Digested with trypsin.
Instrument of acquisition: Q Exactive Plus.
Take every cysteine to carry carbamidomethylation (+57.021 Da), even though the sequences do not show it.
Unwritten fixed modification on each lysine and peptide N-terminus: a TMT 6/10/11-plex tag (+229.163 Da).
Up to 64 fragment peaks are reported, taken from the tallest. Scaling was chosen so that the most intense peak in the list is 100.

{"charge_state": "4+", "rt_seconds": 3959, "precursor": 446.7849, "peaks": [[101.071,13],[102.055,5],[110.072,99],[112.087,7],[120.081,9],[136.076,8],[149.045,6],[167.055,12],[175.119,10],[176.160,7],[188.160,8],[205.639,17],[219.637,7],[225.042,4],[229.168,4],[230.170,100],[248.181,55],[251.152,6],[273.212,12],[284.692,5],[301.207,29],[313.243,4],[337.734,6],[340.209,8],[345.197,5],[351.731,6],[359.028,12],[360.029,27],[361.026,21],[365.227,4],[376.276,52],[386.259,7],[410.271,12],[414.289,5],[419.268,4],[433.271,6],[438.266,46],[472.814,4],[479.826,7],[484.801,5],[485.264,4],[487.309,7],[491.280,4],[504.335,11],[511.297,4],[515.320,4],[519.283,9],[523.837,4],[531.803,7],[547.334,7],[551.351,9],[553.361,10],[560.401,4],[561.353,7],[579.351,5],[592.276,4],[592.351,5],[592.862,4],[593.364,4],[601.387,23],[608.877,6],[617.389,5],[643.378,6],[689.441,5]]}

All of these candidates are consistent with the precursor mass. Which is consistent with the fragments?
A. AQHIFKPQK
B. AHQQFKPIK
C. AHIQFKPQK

C
b and y ion matches: 7 for A, 4 for B and 11 for C.

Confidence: high, 99%
Assignments: cleaved tag 230.170, immonium H 110.072, y1 376.276, b2 438.266, b1 301.207, y3 601.387, immonium Q 101.071, a2 410.271, a1 273.212, y2 504.335, y5(2+) 553.361, b3 551.351, immonium F 120.081, b4(2+) 340.209, b2(2+) 219.637, y2-NH3 487.309, y4(2+) 479.826, y6-NH3(2+) 608.877, int HI 251.152, y6(2+) 617.389